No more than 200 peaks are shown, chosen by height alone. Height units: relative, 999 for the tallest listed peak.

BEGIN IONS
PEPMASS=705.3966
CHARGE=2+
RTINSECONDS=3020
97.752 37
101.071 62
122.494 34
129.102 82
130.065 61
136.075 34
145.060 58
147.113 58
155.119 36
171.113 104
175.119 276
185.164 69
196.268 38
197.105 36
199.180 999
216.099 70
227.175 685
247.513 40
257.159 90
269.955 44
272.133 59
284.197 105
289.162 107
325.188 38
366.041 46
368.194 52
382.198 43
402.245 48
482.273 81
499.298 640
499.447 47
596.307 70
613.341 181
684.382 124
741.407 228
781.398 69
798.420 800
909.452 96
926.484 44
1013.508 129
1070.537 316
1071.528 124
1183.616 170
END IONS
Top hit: ILIGSQGGANPLNR
Probability correct: 0.99
Monoisotopic mass: 1408.7787 Da | Backbone bonds with an ion: 12 of 13 | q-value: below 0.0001 | Protein match: DNA polymerase III PolC-type (polC, A0A0B6ASF2) | Protein's organism: Priestia megaterium | Precursor neutral mass: 1408.779 Da | Residues the ladder does not order: none
Annotated peaks: 175.119 (y1) | 289.162 (y2) | 402.245 (y3) | 499.298 (y4) | 613.341 (y5) | 684.382 (y6) | 741.407 (y7) | 798.420 (y8) | 926.484 (y9) | 1013.508 (y10) | 1070.537 (y11) | 1183.616 (y12) | 227.175 (b2) | 272.133 (y2-NH3) | 482.273 (y4-NH3) | 781.398 (y8-NH3) | 909.452 (y9-NH3) | 199.180 (a2) | 145.060 (internal-GS) | 171.113 (internal-IG) | 216.099 (internal-SQ) | 284.197 (internal-LIG) | 325.188 (internal-NPL) | 101.071 (immonium Q)

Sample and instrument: The biological source of the sample is Priestia megaterium NBRC 15308 = ATCC 14581. Recorded for this sample: strain: NBRC 15308 (ATCC 14581). Peptides were generated by digestion with trypsin. Acquisition instrument: Q Exactive.